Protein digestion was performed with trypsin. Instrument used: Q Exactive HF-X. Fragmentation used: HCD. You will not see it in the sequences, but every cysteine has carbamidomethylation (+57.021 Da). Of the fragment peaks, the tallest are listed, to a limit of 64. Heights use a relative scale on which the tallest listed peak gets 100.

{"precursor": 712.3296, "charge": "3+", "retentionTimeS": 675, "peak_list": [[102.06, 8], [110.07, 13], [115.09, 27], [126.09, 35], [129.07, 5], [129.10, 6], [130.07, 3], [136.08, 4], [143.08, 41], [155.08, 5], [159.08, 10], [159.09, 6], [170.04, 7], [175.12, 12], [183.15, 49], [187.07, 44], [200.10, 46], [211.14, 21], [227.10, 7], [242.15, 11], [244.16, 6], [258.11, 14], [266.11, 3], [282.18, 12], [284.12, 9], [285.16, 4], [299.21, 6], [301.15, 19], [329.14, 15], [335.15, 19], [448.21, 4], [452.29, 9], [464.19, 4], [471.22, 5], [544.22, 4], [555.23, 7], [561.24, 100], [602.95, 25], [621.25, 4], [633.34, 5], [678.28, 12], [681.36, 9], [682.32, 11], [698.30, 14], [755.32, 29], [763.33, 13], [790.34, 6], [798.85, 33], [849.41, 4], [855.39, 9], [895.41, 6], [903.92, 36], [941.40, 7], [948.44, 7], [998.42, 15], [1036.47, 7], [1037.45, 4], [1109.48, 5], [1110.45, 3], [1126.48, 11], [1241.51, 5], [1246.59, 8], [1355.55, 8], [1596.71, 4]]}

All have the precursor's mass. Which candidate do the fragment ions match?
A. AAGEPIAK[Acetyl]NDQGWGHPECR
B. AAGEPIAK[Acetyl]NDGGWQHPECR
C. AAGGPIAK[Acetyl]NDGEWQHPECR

Select A (AAGEPIAK[Acetyl]NDQGWGHPECR).

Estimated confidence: near certain
Interpreted peaks: 175.12 [y1] | 335.15 [y2] | 464.19 [y3] | 561.24 [y4] | 698.30 [y5] | 755.32 [y6] | 941.40 [y7] | 998.42 [y8] | 1126.48 [y9] | 1241.51 [y10] | 621.25 [y10^2] | 1355.55 [y11] | 678.28 [y11^2] | 763.33 [y12^2] | 798.85 [y13^2] | 855.39 [y14^2] | 903.92 [y15^2] | 143.08 [b2] | 200.10 [b3] | 329.14 [b4] | 544.22 [y4-NH3] | 555.23 [y9-NH3^2] | 790.34 [y13-NH3^2] | 895.41 [y15-NH3^2] | 682.32 [b13-NH3^2] | 115.09 [a2] | 301.15 [a4] | 129.07 [int(AG)] | 159.08 [int(GE-CO)] | 183.15 [int(PI-CO)] | 187.07 [int(GE)] | 211.14 [int(PI)] | 227.10 [int(EP)] | 242.15 [int(AK[Acetyl])] | 258.11 [int(AGE)] | 266.11 [int(GEP-H2O)] | 282.18 [int(PIA)] | 284.12 [int(GEP)] | 285.16 [int(K[Acetyl]N)] | 452.29 [int(PIAK[Acetyl])] | 471.22 [int(AK[Acetyl]ND)] | 102.06 [Imm-E] | 110.07 [Imm-H] | 126.09 [Imm-K(ac)-NH3] | 159.09 [Imm-W]